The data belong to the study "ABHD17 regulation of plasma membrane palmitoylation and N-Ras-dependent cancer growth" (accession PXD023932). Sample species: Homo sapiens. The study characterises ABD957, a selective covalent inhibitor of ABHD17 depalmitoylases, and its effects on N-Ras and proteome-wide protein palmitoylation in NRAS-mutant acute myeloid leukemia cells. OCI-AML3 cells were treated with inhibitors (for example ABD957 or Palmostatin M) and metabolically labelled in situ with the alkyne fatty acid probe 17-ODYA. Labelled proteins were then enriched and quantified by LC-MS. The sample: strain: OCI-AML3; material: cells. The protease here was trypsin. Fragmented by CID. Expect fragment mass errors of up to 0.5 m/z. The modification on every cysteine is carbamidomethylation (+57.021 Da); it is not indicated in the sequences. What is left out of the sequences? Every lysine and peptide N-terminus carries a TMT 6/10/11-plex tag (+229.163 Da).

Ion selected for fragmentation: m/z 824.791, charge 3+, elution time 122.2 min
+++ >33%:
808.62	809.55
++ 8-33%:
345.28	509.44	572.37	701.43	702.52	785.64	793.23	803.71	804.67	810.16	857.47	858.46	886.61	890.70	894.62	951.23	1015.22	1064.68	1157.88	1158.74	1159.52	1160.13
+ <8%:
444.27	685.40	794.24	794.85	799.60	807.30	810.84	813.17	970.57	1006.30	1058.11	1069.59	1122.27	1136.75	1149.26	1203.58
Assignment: DVQIGDIVTVGECRPLS(+27.99)K
Confidence: 80%
Could also be: anything else, probability 20%
Measured neutral mass: 2471.351 Da
Peaks accounted for: b1 at 345.28 | b2 at 444.27 | y6++ at 509.44 | b3 at 572.37 | b4 at 685.40 | y4 at 701.43 | y12++ or b13++ at 808.62 | b6 or y5 at 857.47 | b14++ at 886.61 | y14++ at 894.62 | y15++ at 951.23 | b7 at 970.57 | y16-H2O++ at 1006.30 | y16++ at 1015.22 | y17++ at 1064.68 | b8 at 1069.59 | y8 at 1203.58